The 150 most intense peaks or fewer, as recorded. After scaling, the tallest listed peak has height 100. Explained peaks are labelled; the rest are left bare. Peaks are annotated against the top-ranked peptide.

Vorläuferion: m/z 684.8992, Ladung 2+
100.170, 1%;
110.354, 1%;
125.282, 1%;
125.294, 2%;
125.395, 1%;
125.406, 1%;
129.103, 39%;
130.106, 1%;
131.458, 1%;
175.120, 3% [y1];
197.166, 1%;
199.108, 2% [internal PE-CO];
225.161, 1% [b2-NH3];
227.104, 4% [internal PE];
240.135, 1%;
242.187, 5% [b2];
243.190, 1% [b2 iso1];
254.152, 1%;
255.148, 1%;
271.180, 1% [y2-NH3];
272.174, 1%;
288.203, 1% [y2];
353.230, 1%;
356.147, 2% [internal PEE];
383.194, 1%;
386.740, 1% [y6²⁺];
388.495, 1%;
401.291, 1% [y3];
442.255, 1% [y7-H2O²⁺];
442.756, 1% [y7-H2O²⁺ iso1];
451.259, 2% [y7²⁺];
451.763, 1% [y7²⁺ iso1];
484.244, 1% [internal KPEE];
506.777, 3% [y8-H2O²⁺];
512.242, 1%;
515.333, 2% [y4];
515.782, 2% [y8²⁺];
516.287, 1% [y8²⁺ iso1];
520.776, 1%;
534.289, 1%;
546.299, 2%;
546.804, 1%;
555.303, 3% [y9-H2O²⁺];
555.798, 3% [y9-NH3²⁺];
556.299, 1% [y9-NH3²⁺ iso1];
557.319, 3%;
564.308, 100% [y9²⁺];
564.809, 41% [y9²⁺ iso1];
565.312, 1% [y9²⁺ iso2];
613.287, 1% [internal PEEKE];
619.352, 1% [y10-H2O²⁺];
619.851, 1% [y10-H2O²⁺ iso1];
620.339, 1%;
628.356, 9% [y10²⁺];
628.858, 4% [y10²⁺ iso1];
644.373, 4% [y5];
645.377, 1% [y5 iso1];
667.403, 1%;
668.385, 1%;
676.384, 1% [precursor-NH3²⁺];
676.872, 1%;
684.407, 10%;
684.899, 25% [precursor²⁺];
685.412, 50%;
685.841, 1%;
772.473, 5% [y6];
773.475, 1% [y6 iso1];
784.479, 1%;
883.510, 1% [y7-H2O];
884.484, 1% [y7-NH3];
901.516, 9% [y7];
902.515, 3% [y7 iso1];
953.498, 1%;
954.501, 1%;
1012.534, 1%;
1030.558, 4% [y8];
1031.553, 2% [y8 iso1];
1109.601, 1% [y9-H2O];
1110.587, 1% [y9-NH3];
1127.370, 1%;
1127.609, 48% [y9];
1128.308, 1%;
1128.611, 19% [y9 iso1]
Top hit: LKPEEKENLLR
Confidence in the match: 99%
PTMs: none
Calculated mass: 1367.7773 Da
Precursor error: +4.8 ppm
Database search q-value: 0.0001
Protein: Succinate dehydrogenase / fumarate reductase flavoprotein subunit (SAMN02745219_03089, A0A1M6L904)
Residues the ladder does not order: none

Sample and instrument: The sample originates from Desulfofundulus sp. TPOSR. Conditions of this sample: strain: TPOSR (DSM 110707); genome: GCF_011393055.1; material: cells; treatment: lactate (20 mM) as electron donor; time: mid-exponential phase. Enzyme: trypsin. MS2 spectra: HCD, acquired on Orbitrap Exploris 480.